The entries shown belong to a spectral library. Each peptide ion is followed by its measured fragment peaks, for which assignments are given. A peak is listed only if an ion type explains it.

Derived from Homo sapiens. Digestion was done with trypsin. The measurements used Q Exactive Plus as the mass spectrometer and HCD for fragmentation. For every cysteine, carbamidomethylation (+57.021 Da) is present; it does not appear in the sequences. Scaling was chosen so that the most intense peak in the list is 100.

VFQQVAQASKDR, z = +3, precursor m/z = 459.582
• 120.081; 100 "imm. F"
• 158.092; 3 "y(1)-NH3+"
• 171.113; 2 "int(VA)"
• 175.120; 33 "y(1)+"
• 200.103; 6 "int(AQ)"
• 200.140; 8 "int(QV-CO)"
• 219.150; 34 "a(2)+"
• 228.134; 4 "int(QV)"
• 247.144; 7 "b(2)+"
• 257.124; 7 "int(QQ)"
• 276.134; 12 "int(FQ)"
• 288.661; 3 "y(5)++"
• 290.146; 3 "y(2)+"
• 299.172; 3 "int(QVA)"
• 343.683; 4 "y(6)-H2O++"
• 344.176; 8 "y(6)-NH3++"
• 352.687; 4 "y(6)++"
• 388.207; 10 "y(7)++"
• 404.194; 4 "int(FQQ)"
• 418.242; 5 "y(3)+"
• 437.741; 8 "y(8)++"
• 492.764; 9 "y(9)-H2O++"
• 493.260; 12 "y(9)-NH3++"
• 501.773; 3 "y(9)++"
• 505.275; 16 "y(4)+"
• 556.796; 16 "y(10)-H2O++"
• 557.293; 19 "y(10)-NH3++"
• 576.311; 25 "y(5)+"
• 687.346; 5 "y(6)-NH3+"
• 704.370; 17 "y(6)+"
• 758.385; 4 "y(7)-NH3+"
• 775.407; 37 "y(7)+"
• 857.456; 3 "y(8)-NH3+"
• 874.475; 17 "y(8)+"
• 1002.530; 8 "y(9)+"
How sure: 0.99

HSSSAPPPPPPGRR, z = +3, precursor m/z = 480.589
• 175.119; 49 "y(1)+"
• 284.130; 61 "b(6)++"
• 332.657; 30 "b(7)++"
• 388.732; 34 "y(7)++"
• 452.193; 28 "b(5)-H2O+"
• 470.199; 100 "b(5)+"
• 485.291; 20 "y(4)+"
• 582.351; 30 "y(5)+"
• 651.853; 28 "y(13)++"
• 679.403; 29 "y(6)+"
How sure: 0.99